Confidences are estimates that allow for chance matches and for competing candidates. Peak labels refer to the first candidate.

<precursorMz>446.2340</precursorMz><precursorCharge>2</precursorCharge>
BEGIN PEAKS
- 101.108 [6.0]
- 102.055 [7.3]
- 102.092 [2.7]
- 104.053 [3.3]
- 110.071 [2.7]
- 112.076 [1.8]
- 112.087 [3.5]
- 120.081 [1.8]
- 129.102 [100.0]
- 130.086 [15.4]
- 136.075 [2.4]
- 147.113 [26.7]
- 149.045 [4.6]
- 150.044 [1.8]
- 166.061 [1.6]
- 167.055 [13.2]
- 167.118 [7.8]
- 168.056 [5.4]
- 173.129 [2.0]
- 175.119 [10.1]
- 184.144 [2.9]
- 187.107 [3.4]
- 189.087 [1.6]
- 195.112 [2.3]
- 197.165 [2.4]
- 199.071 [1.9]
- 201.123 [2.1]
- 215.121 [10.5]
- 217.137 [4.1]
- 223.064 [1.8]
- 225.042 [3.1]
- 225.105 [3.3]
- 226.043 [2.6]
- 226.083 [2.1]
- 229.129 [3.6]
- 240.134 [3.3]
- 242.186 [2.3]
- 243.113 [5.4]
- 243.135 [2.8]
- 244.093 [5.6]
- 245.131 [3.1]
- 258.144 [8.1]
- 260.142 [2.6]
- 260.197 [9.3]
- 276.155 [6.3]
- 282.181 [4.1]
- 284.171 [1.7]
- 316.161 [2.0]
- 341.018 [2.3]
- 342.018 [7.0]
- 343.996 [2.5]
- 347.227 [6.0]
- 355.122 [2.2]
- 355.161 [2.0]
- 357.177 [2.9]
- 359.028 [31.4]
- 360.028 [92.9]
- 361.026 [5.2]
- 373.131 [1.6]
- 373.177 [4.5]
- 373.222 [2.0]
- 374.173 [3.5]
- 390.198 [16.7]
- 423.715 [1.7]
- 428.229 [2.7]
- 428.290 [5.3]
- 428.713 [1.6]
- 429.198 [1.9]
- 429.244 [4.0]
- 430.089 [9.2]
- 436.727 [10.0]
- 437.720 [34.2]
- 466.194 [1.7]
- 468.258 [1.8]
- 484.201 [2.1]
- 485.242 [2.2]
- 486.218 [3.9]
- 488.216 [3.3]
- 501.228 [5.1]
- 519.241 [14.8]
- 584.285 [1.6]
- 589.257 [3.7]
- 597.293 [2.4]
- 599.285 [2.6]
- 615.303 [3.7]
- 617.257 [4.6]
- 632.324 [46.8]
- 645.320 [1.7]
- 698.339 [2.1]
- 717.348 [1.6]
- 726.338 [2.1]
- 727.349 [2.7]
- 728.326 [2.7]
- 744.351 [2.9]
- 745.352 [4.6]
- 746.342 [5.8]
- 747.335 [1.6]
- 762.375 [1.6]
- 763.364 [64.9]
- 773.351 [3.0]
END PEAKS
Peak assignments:
a1+: 101.108
imm(E): 102.055
imm(M): 104.053
y1-H2O+: 129.102
y1-NH3+: 130.086
y1+: 147.113
b2-NH3+: 243.113
y2-H2O+: 258.144
b2+: 260.142
y2+: 276.155
internal ENE-H2O: 355.122
internal LEN: 357.177
internal ENE: 373.131
b6++: 373.177
b3+: 373.222
internal MLE: 374.173
y3+: 390.198
parent-NH3++: 437.720
b4-NH3+: 485.242
internal LENE: 486.218
internal MLEN: 488.216
y4-H2O+: 501.228
y4+: 519.241
b5-NH3+: 599.285
y5-NH3+: 615.303
y5+: 632.324
b6-H2O+: 727.349
b6-NH3+: 728.326
b6+: 745.352
y6-NH3+: 746.342
y6+: 763.364
Candidates:
- KMLENEK [confident]
Elemental formula: C37H66N10O13S; Calculated mass: 890.4532 Da; Explained intensity: 53%; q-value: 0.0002; Protein match: EF-hand domain-containing protein (AXG93_2953s1030, A0A176WMY0); Residues: 234-240; Residues the ladder does not order: none

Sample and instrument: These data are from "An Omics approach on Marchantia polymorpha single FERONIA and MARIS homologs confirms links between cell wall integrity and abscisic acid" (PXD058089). Biological source: Marchantia polymorpha. Thalli with rhizoids ground, urea/DTT extraction, chloroform-methanol precipitation, trypsin digest; pooled library SCX StageTip fractionation; EASY-nLC 1200 C18 nanoLC, Q Exactive Plus, data-dependent Top15 HCD. The sample: run type: fraction series; material: thallus with rhizoids; pooled conditions: Tak-1, Tak-2, Mpfer-1, Mpmri-1; extract: strong cation exchange fractionation; fraction: SCX fraction 8. Proteolysis: trypsin. The measurements used Q Exactive Plus as the mass spectrometer and HCD for fragmentation.